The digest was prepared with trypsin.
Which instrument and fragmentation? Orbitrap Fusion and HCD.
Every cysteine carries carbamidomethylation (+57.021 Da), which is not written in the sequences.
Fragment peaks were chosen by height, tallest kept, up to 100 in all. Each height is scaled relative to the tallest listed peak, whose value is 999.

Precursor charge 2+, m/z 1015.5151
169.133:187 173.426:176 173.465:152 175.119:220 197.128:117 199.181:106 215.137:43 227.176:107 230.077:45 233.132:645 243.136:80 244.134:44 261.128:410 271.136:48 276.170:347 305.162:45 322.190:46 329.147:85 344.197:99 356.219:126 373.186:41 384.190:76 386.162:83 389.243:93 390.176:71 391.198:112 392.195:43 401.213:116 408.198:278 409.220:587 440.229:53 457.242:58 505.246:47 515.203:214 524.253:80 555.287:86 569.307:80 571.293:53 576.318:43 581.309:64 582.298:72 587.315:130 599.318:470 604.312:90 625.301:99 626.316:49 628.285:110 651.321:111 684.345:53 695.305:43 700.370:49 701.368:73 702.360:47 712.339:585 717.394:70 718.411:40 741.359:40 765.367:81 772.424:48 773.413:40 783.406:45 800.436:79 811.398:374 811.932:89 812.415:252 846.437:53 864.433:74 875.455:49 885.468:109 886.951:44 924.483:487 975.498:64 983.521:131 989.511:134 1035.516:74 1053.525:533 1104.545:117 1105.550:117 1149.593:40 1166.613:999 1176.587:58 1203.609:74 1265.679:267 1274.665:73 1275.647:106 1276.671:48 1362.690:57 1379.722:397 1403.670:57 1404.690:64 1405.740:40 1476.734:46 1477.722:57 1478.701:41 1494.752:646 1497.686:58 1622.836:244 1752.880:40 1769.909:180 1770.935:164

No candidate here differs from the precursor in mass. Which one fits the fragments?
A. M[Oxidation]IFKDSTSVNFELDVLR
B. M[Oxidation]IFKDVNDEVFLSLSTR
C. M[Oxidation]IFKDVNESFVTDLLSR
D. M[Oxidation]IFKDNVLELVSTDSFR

It is D, M[Oxidation]IFKDNVLELVSTDSFR. b and y ions matched: 10 for A, 13 for B, 12 for C and 23 for D.

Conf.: secure, 99%
Assigned peaks:
| m/z | ion |
|---|---|
| 1166.613 | y10 |
| 1494.752 | y13 |
| 233.132 | a2 |
| 409.220 | y3 |
| 712.339 | y6 |
| 1053.525 | y9 |
| 924.483 | y8 |
| 261.128 | b2 |
| 1379.722 | y12 |
| 811.398 | y7 |
| 276.170 | FK internal |
| 408.198 | b3 |
| 1265.679 | y11 |
| 1622.836 | y14 |
| 175.119 | y1 |
| 1769.909 | y15 |
| 983.521 | parent-64^2 |
| 356.219 | LEL internal |
| 197.128 | b2-64 |
| 391.198 | FKD internal |
| 651.321 | b5 |
| 885.468 | y15^2 |
| 625.301 | y5 |
| 344.197 | b3-64 |
| 811.932 | y14^2 |
| 329.147 | DNV internal |
| 765.367 | b6 |
| 243.136 | LE internal |
| 524.253 | y4 |
| 800.436 | b7-64 |
| 1035.516 | y9-18 |
| 864.433 | b7 |
| 701.368 | b6-64 |
| 457.242 | KDNV internal |
| 1477.722 | y13-17 |
| 1362.690 | y12-17 |
| 505.246 | FKDN internal |
| 1476.734 | y13-18 |
| 322.190 | y2 |
| 305.162 | y2-17 |
| 230.077 | DN internal |
| 695.305 | y6-17 |
| 392.195 | y3-17 |
| 1149.593 | y10-17 |
| 1752.880 | y15-17 |
| 1405.740 | b12 |